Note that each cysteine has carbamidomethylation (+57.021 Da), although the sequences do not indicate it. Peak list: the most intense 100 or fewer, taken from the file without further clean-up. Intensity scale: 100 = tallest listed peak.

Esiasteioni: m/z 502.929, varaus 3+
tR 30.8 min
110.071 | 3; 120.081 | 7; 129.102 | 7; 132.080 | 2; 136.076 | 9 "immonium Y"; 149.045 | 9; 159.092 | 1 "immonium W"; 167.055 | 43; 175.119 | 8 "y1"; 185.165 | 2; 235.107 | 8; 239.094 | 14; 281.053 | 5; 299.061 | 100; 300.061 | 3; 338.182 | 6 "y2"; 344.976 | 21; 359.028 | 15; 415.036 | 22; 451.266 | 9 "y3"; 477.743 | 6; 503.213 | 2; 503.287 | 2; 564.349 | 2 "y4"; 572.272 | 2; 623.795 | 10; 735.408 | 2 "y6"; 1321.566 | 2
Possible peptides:
1) AWKADAEGNLIYR (90%)
Modified residues: none
Share of listed intensity explained: 11%
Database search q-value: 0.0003
Species: Caulobacter vibrioides
Observed mass: 1505.765 Da

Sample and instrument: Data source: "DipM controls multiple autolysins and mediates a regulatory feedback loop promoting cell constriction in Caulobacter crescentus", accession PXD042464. In terms of species, the sample is from Caulobacter vibrioides. The sample: strain: NA1000 derivative; material: cells; extract: anti-FLAG co-immunoprecipitation after formaldehyde crosslinking. The proteins were cleaved with trypsin. Instrument: Q Exactive Plus, HCD.